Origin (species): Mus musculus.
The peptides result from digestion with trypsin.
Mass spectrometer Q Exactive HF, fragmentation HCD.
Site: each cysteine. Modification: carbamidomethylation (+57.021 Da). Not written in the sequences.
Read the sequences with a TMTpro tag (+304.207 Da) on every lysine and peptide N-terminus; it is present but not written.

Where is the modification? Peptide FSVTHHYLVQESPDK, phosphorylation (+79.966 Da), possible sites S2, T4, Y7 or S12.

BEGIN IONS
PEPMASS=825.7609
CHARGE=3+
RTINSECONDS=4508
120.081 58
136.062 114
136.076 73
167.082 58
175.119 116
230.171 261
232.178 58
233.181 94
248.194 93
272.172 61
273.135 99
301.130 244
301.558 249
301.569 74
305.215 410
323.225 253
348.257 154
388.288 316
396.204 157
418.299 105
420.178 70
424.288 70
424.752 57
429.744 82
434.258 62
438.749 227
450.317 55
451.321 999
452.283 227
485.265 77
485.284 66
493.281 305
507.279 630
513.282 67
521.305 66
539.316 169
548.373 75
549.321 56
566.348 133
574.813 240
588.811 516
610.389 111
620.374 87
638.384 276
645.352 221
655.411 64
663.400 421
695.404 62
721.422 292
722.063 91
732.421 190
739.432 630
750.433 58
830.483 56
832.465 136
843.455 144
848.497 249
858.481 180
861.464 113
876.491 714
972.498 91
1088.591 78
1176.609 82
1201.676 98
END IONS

Assigned site S12: FSVTHHYLVQES(ph)PDK. b7^2+ at 588.811, b8^2+ at 645.352 and b7 at 1176.609: consistent with S12, not with Y7. b6^2+ at 507.279, b4 at 739.432 and b5 at 876.491 can be explained by S12 but not by T4. Localization to S12 is in line with b6^2+ at 507.279, b4 at 739.432 and b5 at 876.491; localization to S2 is not.

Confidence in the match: 99%
Fragment annotation:
120.081: immonium F
136.076: immonium Y
273.135: internal-HY-CO
301.130: internal-HY
305.215: cleaved tag
424.288: a1
429.744: b5-H2O^2+
438.749: b5^2+
451.321: y1
452.283: b1
507.279: b6^2+
513.282: internal-HYLV
521.305: b2-H2O
539.316: b2
549.321: y2-NH3
566.348: y2
588.811: b7^2+
610.389: a3
620.374: b3-H2O
638.384: b3
645.352: b8^2+
663.400: y3
721.422: b4-H2O
732.421: y4-H3PO4
739.432: b4
848.497: a5
858.481: b5-H2O
861.464: y5-H3PO4
876.491: b5
1088.591: y7-H3PO4
1176.609: b7
1201.676: y8-H3PO4